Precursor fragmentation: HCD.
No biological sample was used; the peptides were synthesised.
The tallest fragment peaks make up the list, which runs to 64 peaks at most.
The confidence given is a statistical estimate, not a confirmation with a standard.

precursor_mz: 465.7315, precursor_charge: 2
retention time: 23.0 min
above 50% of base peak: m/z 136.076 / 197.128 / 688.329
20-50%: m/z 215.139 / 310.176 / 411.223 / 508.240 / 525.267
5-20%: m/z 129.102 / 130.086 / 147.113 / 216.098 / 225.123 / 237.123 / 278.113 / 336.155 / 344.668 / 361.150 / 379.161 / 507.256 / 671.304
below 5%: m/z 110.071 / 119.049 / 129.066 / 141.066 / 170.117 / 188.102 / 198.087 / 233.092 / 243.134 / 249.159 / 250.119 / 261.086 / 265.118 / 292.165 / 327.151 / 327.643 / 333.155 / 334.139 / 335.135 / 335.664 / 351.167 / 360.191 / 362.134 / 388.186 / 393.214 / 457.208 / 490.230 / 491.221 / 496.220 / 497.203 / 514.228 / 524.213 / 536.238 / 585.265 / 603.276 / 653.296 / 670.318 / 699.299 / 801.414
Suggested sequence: ELYNTYK (firm, 99%)
Monoisotopic mass: 929.4494 Da; Precursor error: -1.1 ppm; Share of listed intensity explained: 81%
What each peak is: {"imm Y": 136.076, "y5": 688.329, "y4": 525.267, "a2": 215.139, "y2": 310.176, "y3": 411.223, "y4-NH3": 508.240, "y1": 147.113, "internal-YN": 278.113, "y5-NH3": 671.304, "internal-YNT": 379.161, "y5-NH3++": 336.155, "internal-YNT-H2O": 361.150, "y1-H2O": 129.102, "b2-H2O": 225.123, "y1-NH3": 130.086, "y4-H2O": 507.256, "internal-NT": 216.098, "y5++": 344.668, "internal-TY-CO": 237.123, "y5-H2O": 670.318, "b2": 243.134, "y3-H2O": 393.214, "y6": 801.414, "y2-H2O": 292.165, "internal-NT-H2O": 198.087, "b3-H2O": 388.186, "b5-H2O": 603.276, "y5-H2O++": 335.664, "internal-TY": 265.118, "internal-YN-CO": 250.119, "internal-NT-CO": 188.102}